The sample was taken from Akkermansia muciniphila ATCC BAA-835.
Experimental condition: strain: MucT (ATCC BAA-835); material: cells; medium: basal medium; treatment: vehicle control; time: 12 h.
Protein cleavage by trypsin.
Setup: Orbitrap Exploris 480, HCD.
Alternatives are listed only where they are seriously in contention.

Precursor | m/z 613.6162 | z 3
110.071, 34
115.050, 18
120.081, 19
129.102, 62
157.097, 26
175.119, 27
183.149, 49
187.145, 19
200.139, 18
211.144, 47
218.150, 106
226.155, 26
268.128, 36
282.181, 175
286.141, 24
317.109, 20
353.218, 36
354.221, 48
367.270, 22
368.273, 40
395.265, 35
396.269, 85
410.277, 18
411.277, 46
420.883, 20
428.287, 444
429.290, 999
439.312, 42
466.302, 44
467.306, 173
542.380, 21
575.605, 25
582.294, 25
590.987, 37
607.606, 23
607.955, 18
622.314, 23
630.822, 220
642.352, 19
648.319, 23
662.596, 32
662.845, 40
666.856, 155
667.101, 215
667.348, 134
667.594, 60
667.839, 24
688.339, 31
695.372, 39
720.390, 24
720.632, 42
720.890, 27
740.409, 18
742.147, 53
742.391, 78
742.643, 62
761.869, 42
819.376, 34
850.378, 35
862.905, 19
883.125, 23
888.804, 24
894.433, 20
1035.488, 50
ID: GGSDFDPKGKSDNEVMR 90%
Elemental formula: C75H119N23O29S
Calculated mass: 1837.8265 Da
Cleavages seen: 10 of 16
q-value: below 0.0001
Protein match: Glutamate dehydrogenase (Amuc_2051, B2UP90)
Precursor neutral mass: 1837.827 Da
Order taken from the database: G9-K10, S11-D12, N13-M16
Labelled peaks: 115.05 (b2), 120.08 (immonium F), 175.12 (y1), 317.11 (b4), 575.61 (y15³⁺), 582.29 (y10²⁺), 607.61 (p-H2O³⁺), 622.31 (y11-NH3²⁺), 630.82 (y11²⁺), 648.32 (y5), 688.34 (y12²⁺), 761.87 (y13²⁺), 819.38 (y14²⁺), 850.38 (y7), 862.91 (y15²⁺), 1035.49 (y9)